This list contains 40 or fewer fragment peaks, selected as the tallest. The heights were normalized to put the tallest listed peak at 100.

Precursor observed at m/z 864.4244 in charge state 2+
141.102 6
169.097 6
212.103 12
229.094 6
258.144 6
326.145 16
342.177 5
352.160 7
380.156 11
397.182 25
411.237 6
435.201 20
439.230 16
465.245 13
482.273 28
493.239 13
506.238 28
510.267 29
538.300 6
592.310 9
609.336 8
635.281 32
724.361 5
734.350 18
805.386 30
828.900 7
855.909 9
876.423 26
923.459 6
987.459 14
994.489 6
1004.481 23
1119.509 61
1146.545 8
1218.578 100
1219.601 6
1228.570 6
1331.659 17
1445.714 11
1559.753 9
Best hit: APNNIVDQAAVEAC[+57.0215]QK, probability 99%
Formula: C71H118N22O26S; Theoretical neutral mass: 1726.8308 Da; Bond coverage: 13 of 15; Organism: Sordaria macrospora
Peak assignments: 141.102: a2+; 169.097: b2+; 212.103: internal PN; 229.094: internal NN; 258.144: y2-NH3+; 326.145: internal PNN; 342.177: internal NNI; 380.156: b4-NH3+; 397.182: b4+; 435.201: y3+; 439.230: internal PNNI; 482.273: a5+; 493.239: b5-NH3+; 506.238: y4+; 510.267: b5+; 538.300: internal PNNIV; 592.310: b6-NH3+; 609.336: b6+; 635.281: y5+; 724.361: b7+; 734.350: y6+; 805.386: y7+; 828.900: y15++; 855.909: precursor-NH3++; 876.423: y8+; 923.459: b9+; 987.459: y9-NH3+; 994.489: b10+; 1004.481: y9+; 1119.509: y10+; 1218.578: y11+; 1331.659: y12+; 1445.714: y13+; 1559.753: y14+

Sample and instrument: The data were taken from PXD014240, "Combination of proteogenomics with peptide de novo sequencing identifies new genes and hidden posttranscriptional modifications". Derived from Sordaria macrospora. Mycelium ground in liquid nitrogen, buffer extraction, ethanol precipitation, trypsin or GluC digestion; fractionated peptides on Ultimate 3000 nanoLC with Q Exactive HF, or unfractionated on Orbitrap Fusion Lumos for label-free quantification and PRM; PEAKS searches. Recorded for this sample: strain: R19027 (wild type); genotype: wild type; genome: PRJNA391581; material: mycelium; time: 7 days; medium: BMM liquid medium; method: trypsin digestion, pH 8. Proteins were cut into peptides with trypsin.